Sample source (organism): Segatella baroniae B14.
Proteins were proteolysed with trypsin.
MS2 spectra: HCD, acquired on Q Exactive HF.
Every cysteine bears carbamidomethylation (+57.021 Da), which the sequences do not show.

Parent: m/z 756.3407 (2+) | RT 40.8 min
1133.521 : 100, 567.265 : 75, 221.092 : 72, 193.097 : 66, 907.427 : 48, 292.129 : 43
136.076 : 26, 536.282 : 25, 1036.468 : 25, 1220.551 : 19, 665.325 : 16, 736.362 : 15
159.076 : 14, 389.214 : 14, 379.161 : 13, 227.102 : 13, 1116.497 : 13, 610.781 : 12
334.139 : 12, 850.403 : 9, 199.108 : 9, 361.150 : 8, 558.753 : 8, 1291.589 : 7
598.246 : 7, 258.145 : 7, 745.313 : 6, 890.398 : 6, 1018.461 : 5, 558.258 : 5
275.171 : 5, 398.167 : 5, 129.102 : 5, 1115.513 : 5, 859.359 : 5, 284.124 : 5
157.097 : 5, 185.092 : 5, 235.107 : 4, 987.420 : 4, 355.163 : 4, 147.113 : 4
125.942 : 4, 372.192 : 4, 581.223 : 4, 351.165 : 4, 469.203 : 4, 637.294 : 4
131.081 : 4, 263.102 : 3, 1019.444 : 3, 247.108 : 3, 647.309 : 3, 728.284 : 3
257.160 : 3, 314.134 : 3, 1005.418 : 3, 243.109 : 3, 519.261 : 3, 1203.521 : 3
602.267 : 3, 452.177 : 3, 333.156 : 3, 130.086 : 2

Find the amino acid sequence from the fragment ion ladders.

The precursor m/z of 756.3407 at charge 2+ translates to a neutral mass of 1510.667 Da.

In the y series, reading runs from the C-terminus and begins at water plus a proton (19.018):
y1 147.113: +128.095 = K
y2 275.171: +128.058 = Q
y3 389.214: +114.043 = N
y4 536.282: +147.068 = F
y5 665.325: +129.043 = E
y6 736.362: +71.037 = A
y7 850.403: +114.041 = N
y8 907.427: +57.024 = G
y9 1036.468: +129.041 = E
y10 1133.521: +97.053 = P
y11 1220.551: +87.030 = S
y12 1291.589: +71.038 = A
From: last y ion; to: whole peptide (MH+); difference: 220.09 = possibly G + Y (order not shown)

b series, N-terminal residue first, counted from a proton (1.007):
b2 221.092: +220.085 = possibly G + Y (order not shown)
b3 292.129: +71.037 = A
b4 379.161: +87.032 = S

What the steps support is [220.085 Da]ASPEGNAEFNQK; they leave the rest open.

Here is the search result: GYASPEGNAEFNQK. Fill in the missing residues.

220.085: GY, 220.085 by calculation
The peptide's calculated mass is 1510.669 Da.

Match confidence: 0.99
Fragment annotation: 129.102 [y1-H2O]; 130.086 [y1-NH3]; 131.081 [AS-CO internal]; 136.076 [imm. Y]; 147.113 [y1]; 157.097 [SP-CO internal]; 159.076 [AS internal]; 185.092 [SP internal]; 193.097 [a2]; 199.108 [PE-CO internal]; 221.092 [b2]; 227.102 [PE internal]; 235.107 [YA internal]; 243.109 [NQ internal]; 257.160 [y2-H2O]; 258.145 [y2-NH3]; 275.171 [y2]; 284.124 [PEG internal]; 292.129 [b3]; 314.134 [SPE internal]; 351.165 [a4]; 361.150 [b4-H2O]; 372.192 [y3-NH3]; 379.161 [b4]; 389.214 [y3]; 398.167 [PEGN internal]; 469.203 [PEGNA internal]; 519.261 [y4-NH3]; 536.282 [y4]; 558.258 [y10-H2O^2]; 558.753 [y10-NH3^2]; 567.265 [y10^2]; 598.246 [PEGNAE internal]; 602.267 [y11-NH3^2]; 610.781 [y11^2]; 637.294 [y12-H2O^2]; 647.309 [y5-H2O]; 665.325 [y5]; 736.362 [y6]; 850.403 [y7]; 890.398 [y8-NH3]; 907.427 [y8]; 1018.461 [y9-H2O]; 1019.444 [y9-NH3]; 1036.468 [y9]; 1115.513 [y10-H2O]; 1116.497 [y10-NH3]; 1133.521 [y10]; 1203.521 [y11-NH3]; 1220.551 [y11]; 1291.589 [y12]